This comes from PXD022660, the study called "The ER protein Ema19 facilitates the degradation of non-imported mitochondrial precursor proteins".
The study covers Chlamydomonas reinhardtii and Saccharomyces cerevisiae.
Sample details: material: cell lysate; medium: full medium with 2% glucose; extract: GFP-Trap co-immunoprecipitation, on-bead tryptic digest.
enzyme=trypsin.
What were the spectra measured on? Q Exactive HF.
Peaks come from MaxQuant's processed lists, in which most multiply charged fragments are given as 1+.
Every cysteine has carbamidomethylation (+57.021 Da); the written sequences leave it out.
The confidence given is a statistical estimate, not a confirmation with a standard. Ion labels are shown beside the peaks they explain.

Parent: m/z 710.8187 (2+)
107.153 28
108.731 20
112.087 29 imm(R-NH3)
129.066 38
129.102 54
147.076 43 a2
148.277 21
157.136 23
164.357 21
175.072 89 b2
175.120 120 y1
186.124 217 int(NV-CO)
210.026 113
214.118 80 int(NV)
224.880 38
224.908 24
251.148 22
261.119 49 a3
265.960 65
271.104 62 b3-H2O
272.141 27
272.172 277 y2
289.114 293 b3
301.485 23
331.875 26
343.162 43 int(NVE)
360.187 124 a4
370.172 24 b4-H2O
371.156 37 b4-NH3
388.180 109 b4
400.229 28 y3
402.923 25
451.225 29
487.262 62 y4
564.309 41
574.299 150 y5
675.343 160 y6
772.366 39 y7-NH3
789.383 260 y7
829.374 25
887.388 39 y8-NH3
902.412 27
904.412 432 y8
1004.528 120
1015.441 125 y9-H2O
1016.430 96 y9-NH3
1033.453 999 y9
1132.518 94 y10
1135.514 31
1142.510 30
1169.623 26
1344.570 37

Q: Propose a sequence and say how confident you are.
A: SSNVEDNTSSQPR
Conf.: high

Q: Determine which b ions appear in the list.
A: b2, b3 and b4.

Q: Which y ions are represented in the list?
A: y1, y2, y3, y4, y5, y6, y7, y8, y9 and y10.

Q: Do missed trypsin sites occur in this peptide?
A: There are none.